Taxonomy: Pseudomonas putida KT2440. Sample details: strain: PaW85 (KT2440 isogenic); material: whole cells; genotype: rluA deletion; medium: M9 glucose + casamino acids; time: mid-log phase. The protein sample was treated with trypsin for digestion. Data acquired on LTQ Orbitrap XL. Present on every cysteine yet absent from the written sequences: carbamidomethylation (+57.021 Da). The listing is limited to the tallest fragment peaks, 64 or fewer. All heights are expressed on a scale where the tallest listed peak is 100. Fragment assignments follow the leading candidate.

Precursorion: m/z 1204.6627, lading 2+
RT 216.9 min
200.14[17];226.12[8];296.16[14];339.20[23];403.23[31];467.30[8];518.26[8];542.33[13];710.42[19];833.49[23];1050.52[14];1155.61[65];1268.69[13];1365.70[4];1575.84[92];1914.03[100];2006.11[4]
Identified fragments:
m/z 1914.03: y18
m/z 1575.84: y15
m/z 403.23: y4
m/z 833.49: b8
m/z 339.20: int. PQL
m/z 200.14: int. AK
m/z 296.16: b3
m/z 1050.52: y10
m/z 518.26: y5
m/z 226.12: int. PQ
m/z 467.30: int. KPQL
m/z 2006.11: b19
m/z 1365.70: y13
Proposed peptides:
  [-17.0265]-QLAAKPQLPITTLALNYADAGQK 0.90
Chemical formula: C109H178N28O33 | Monoisotopic mass: 2407.3111 Da | Mass error: -0.1 ppm | Bonds covered: 7 of 22 | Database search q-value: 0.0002 | Source protein: Lipoprotein (PP_1325, Q88N87) | Position in protein: 328-350 | Protein's organism: Pseudomonas putida | Observed mass: 2407.311 Da